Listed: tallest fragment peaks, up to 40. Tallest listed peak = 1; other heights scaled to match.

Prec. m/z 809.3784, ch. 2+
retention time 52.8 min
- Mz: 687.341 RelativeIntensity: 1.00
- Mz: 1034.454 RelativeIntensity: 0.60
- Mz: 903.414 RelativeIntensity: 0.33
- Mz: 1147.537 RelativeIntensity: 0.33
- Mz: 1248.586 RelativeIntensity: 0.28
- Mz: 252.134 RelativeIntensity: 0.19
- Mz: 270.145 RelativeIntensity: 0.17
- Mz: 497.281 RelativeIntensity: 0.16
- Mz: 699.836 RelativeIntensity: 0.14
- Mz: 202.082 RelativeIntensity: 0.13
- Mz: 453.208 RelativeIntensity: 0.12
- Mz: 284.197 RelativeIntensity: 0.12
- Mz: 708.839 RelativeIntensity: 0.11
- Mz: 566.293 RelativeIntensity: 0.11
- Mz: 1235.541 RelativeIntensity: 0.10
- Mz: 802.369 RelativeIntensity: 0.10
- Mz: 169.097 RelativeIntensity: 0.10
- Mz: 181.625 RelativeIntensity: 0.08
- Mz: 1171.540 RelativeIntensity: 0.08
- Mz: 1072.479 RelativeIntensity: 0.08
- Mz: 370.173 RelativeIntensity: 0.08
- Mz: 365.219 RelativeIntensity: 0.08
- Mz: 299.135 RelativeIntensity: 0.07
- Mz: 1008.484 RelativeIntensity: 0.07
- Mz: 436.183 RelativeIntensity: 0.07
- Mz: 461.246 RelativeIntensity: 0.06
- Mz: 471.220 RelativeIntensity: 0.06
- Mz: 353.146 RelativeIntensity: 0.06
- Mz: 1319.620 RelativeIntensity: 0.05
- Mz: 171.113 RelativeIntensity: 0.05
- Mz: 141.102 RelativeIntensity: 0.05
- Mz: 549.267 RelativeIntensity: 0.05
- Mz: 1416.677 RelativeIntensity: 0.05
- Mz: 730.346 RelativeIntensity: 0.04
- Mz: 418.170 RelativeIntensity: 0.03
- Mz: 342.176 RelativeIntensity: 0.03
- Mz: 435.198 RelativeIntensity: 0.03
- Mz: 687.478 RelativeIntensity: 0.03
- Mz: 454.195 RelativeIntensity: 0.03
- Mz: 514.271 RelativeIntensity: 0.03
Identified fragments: 461.246 y4, 687.341 y6 +PE, 802.369 y7 +D, 903.414 y8 +T, 1034.454 y9 +M, 1147.537 y10 +I, 1248.586 y11 +T, 1319.620 y12 +A, 1416.677 y13 +P, 708.839 y13^2+, 202.082 b2 +SN, 299.135 b3 +P, 370.173 b4 +A, 471.220 b5 +T, 699.836 y13-H2O^2+, 353.146 b4-NH3, 453.208 b5-H2O, 454.195 b5-NH3, 566.293 b6-H2O, 342.176 a4, 141.102 int PA-CO, 169.097 int PA, 252.134 int PAT-H2O, 270.145 int PAT, 514.271 int PATIM
Match: SNPATIMTDPETANR (very strong, 99%)
Elemental formula: C65H108N20O26S
Theoretical neutral mass: 1616.7464 Da
Observed mass: 1616.742 Da
Cleavage: one end was not made by the enzyme

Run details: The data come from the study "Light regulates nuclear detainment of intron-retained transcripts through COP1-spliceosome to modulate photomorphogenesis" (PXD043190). The analysed material came from Arabidopsis thaliana. Experimental condition: genotype: DCS1 overexpression (YFP tag); treatment: immunoprecipitation bait DCS1 (YFP tag). The peptides come from proteins digested with trypsin. MS2 spectra: HCD, acquired on Orbitrap Fusion.